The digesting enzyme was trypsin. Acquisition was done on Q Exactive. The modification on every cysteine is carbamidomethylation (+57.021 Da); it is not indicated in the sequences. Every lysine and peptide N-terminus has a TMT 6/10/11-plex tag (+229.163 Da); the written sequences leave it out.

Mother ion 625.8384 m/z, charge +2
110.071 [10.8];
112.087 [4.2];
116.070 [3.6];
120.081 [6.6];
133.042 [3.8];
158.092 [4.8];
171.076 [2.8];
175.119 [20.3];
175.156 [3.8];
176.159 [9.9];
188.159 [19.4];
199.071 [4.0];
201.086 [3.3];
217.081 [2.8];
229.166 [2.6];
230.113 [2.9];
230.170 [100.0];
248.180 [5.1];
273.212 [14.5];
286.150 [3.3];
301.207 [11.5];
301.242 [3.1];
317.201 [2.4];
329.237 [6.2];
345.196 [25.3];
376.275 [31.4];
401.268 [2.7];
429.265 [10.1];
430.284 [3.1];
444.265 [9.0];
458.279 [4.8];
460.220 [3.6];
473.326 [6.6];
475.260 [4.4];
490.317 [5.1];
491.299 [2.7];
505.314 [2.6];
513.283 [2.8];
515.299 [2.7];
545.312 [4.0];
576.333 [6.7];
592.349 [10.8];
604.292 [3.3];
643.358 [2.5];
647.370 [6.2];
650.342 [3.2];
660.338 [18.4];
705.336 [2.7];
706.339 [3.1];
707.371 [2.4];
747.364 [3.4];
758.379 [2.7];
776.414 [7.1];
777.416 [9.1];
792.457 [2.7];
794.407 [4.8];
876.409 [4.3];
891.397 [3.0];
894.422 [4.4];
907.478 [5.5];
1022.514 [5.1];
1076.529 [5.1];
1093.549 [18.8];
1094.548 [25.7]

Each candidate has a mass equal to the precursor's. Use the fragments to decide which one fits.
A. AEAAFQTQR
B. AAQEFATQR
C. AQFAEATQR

Option C, AQFAEATQR. A count of matched b and y ions gives 2 for A, 4 for B and 7 for C.

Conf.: 0.99
Annotated peaks:
175.119  y1
475.260  y4
301.207  b1
429.265  b2
576.333  b3
647.370  b4
776.414  b5
158.092  y1-NH3
286.150  y2-NH3
273.212  a1
401.268  a2
112.087  immonium R-NH3
120.081  immonium F
230.170  intact tag